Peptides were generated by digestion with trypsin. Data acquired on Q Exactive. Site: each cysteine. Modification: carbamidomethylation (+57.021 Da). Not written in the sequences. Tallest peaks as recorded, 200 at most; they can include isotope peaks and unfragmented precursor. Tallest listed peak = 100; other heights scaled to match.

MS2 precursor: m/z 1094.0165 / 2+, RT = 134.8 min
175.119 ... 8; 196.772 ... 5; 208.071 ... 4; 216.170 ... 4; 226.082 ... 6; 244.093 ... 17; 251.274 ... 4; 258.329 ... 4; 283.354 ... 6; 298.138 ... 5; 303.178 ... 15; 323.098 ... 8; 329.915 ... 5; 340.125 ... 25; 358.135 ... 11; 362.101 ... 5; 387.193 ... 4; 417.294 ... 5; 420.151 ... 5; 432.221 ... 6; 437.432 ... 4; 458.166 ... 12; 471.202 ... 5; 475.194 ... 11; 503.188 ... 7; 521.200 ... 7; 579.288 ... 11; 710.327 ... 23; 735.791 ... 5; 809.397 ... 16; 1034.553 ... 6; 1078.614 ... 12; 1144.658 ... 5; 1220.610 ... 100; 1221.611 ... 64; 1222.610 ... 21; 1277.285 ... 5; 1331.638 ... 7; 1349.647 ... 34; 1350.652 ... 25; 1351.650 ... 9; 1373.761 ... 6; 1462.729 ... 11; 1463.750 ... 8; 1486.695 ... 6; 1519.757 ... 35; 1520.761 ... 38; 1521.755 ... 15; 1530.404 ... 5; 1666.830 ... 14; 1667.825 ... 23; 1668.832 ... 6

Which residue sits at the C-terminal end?
Arginine, symbol R.

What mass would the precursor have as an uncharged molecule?
Taking the proton mass 1.00728 off the m/z and then multiplying by 2 gives 2186.018 Da.

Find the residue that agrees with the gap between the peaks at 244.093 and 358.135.
Subtraction gives 114.042, which matches the residue mass of asparagine (N) (114.043).

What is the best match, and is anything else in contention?
1) ENNYFGLEPSNIVMFEQR (99%)

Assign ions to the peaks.
* 175.119 = y1
* 226.082 = b2-H2O
* 244.093 = b2
* 303.178 = y2
* 340.125 = b3-H2O
* 358.135 = b3
* 432.221 = y3
* 503.188 = b4-H2O
* 521.200 = b4
* 579.288 = y4
* 710.327 = y5
* 809.397 = y6
* 1220.610 = y10
* 1221.611 = y10 M+1
* 1222.610 = y10 M+2
* 1331.638 = y11-H2O
* 1349.647 = y11
* 1350.652 = y11 M+1
* 1351.650 = y11 M+2
* 1462.729 = y12
* 1519.757 = y13
* 1520.761 = y13 M+1
* 1521.755 = y13 M+2
* 1666.830 = y14
* 1667.825 = y14 M+1
* 1668.832 = y14 M+2

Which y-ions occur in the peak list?
y1, y2, y3, y4, y5, y6, y10, y11, y12, y13 and y14.

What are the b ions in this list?
b2, b3 and b4.

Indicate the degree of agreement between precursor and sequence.
The m/z should be 1094.0124 in theory, so the error is +3.7 ppm.